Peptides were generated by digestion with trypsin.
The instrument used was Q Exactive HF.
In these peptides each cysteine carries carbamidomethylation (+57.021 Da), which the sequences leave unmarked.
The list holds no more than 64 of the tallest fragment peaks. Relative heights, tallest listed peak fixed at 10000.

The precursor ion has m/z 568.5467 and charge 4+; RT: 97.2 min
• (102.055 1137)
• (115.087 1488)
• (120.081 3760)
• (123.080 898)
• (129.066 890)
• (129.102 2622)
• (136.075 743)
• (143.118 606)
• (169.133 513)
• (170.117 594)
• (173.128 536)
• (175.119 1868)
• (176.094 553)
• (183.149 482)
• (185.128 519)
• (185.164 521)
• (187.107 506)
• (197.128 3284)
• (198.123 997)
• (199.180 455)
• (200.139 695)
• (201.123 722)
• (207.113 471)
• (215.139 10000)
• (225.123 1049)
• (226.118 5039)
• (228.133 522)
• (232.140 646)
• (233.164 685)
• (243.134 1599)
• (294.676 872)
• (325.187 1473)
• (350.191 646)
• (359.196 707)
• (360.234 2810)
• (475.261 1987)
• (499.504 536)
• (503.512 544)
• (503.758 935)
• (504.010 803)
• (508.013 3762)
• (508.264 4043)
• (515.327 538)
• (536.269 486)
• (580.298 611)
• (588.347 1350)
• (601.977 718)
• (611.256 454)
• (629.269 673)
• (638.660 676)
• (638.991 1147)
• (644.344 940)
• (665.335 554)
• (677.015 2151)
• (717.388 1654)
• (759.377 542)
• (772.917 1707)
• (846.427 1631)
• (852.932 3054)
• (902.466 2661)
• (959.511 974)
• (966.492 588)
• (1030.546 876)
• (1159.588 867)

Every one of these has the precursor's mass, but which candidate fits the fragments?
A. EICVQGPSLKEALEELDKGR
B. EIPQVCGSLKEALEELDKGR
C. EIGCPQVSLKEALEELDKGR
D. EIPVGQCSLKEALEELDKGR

B fits best.

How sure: 0.99
Ion assignments: a2+ = 215.139, PQ internal = 226.118, y18++++ isotope = 508.264, y18++++ = 508.013, y15++ = 852.932, y3+ = 360.234, y16++ = 902.466, y18+++ = 677.015, y4+ = 475.261, y1+ = 175.119, y14++ = 772.917, y6+ = 717.388, y7+ = 846.427, b2+ = 243.134, PQV internal = 325.187, y5+ = 588.347, a1+ = 102.055, b2-H2O+ = 225.123, PQ-CO internal = 198.123, y8+ = 959.511, y11++ = 644.344, y9+ = 1030.546, y5++ = 294.676, y10+ = 1159.588, SL internal = 201.123, y16+++ = 601.977, y6++ = 359.196, QV-CO internal = 200.139, PQVCGS internal = 629.269, y6-H2O++ = 350.191, y2+ = 232.140, y10++ = 580.298, y17++ = 966.492, SL-CO internal = 173.128, QV internal = 228.133, AL internal = 185.128